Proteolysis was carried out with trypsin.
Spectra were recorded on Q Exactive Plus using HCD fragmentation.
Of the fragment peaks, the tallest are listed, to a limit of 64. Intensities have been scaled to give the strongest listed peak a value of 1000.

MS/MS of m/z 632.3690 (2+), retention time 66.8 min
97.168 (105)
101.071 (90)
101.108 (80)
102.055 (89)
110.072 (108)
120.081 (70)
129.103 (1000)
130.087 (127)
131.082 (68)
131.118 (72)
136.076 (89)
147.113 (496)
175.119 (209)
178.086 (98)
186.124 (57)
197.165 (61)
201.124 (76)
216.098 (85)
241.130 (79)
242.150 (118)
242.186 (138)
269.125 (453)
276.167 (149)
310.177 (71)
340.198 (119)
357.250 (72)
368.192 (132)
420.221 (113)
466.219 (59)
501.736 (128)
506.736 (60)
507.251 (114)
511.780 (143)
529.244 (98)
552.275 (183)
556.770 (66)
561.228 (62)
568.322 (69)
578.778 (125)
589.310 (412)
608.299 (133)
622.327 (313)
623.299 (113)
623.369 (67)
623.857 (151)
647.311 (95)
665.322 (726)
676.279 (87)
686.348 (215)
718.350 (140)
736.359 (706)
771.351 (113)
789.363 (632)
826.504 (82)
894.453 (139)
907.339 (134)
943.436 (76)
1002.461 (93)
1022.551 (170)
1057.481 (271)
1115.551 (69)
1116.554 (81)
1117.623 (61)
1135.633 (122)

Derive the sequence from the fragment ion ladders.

The neutral mass is 1262.723 Da for the 2+ precursor at m/z 632.3690.

Reading from the C-terminal end, the y series starts at water plus a proton (19.018):
y1 147.113: +128.095 = K
y2 310.177: +163.064 = Y
y(n) 894.453: +584.276 = a stretch of undetermined residues
y(n) 1022.551: +128.098 = K
y(n) 1135.633: +113.082 = L/I
Between the last y ion and the whole peptide (MH+): 128.10 = K

b ions: N-terminus first, starting mass one proton (1.007):
b2 242.186: +241.179 = possibly K + L/I
b(n) 826.504: +584.318 = a stretch of undetermined residues
b(n) 1117.623: +291.119 = possibly Q + Y
Mass difference, last b ion to MH+ minus H2O: 128.10 = K

From b 826.504, y 894.453 and the neutral mass: 456.22 = a stretch of undetermined residues
From b 826.504, y 310.177 and the neutral mass: 128.06 = Q

So far the sequence reads KLK<456.22>QYK, with masses in place of the unread parts. Read L as L or I.

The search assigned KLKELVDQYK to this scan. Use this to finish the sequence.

The gap of 456.22 is ELVD, calculated 456.222.
Its calculated mass is 1262.723 Da, and the precursor gives 1262.723.

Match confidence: 0.99
Assigned peaks: 101.07 Q immonium, 101.11 a1, 102.06 E immonium, 129.10 y1-H2O, 130.09 y1-NH3, 136.08 Y immonium, 147.11 y1, 242.19 b2, 310.18 y2, 420.22 y3-H2O, 511.78 y8++, 568.32 y9++, 623.37 precursor-H2O++, 623.86 precursor-NH3++, 826.50 b7, 894.45 y7, 1022.55 y8, 1117.62 b9, 1135.63 y9